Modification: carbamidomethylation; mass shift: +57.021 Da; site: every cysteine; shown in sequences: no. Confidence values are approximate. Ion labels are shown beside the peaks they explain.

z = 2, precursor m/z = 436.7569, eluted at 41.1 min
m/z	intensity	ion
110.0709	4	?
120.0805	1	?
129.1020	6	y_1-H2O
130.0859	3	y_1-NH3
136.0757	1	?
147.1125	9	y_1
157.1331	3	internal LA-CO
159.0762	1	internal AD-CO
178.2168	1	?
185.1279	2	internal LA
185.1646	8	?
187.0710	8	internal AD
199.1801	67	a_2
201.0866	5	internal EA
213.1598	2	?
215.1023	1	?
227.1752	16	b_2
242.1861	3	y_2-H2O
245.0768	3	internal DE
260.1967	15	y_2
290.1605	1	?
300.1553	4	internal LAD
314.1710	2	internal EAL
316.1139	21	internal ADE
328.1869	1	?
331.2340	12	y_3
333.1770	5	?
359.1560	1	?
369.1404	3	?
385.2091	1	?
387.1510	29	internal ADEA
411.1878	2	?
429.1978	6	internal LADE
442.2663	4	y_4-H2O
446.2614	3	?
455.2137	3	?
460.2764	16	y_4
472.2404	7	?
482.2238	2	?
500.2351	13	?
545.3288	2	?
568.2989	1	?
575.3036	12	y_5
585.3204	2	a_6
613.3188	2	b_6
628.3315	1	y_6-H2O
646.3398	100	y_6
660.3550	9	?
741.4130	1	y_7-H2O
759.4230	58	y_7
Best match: ILADEALK
Probability correct: 99%
Alternatives: none found
Modifications: none; Chemical formula: C39H69N9O13; Precursor error: -2.6 ppm; Explained intensity: 85%; Bond coverage: 7 of 7; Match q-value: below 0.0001

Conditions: Taxon: Homo sapiens. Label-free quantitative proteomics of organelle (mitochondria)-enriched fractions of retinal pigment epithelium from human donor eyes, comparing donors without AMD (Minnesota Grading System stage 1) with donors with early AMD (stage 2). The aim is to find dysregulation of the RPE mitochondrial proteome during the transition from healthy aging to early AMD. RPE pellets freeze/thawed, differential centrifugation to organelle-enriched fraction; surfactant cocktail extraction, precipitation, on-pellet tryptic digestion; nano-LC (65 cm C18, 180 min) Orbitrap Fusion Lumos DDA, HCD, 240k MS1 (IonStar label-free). Recorded for this sample: material: retinal pigment epithelium, organelle-enriched fraction; clinical group: no AMD (Minnesota Grading System stage 1). Proteolysis was carried out with trypsin. Instrument used: Orbitrap Fusion Lumos.